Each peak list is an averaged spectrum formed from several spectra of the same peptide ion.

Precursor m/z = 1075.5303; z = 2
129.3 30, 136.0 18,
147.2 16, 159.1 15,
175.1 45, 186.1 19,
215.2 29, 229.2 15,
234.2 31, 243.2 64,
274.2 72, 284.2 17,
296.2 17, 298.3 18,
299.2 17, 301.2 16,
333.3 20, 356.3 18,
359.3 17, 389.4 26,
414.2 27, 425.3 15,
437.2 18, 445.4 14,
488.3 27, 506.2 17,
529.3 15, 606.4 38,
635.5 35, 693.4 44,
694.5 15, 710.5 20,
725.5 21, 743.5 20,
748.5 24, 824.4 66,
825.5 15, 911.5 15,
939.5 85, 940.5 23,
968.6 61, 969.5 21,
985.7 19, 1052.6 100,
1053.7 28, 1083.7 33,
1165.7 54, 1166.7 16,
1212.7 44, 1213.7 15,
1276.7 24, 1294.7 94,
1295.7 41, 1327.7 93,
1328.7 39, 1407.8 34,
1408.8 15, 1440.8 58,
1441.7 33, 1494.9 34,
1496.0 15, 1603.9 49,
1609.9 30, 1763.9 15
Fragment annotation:
| m/z | ion |
|---|---|
| 147.2 | y1+ |
| 234.2 | y2+ |
| 333.3 | y3+ |
| 606.4 | y6+ |
| 693.4 | y7+ |
| 824.4 | y8+ |
| 939.5 | y9+ |
| 1052.6 | y10+ |
| 1165.7 | y11+ |
| 1294.7 | y12+ |
| 1407.8 | y13+ |
| 1494.9 | y14+ |
| 1609.9 | y15+ |
| 243.2 | b2+ |
| 356.3 | b3+ |
| 743.5 | b7+ |
| 985.7 | b9+ |
| 445.4 | y4-NH3+ |
| 1276.7 | y12-H2O+ |
| 725.5 | b7-H2O+ |
| 968.6 | b9-NH3+ |
| 1440.8 | b13-NH3+ |
| 215.2 | a2+ |
| 694.5 | y7+ isotope |
| 825.5 | y8+ isotope |
| 940.5 | y9+ isotope |
| 969.5 | b9-NH3+ isotope |
| 1053.7 | y10+ isotope |
| 1166.7 | y11+ isotope |
| 1295.7 | y12+ isotope |
| 1408.8 | y13+ isotope |
| 1441.7 | b13-NH3+ isotope |
| 1496.0 | y14+ isotope |
Putative peptide: LELGQDSIEILDMSGSEVSK - 99%
Chemical formula: C90H152N22O36S | Share of listed intensity explained: 59%

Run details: Organism: Zea mays. The fragmentation method was HCD. Fragment tolerance: 0.5 m/z.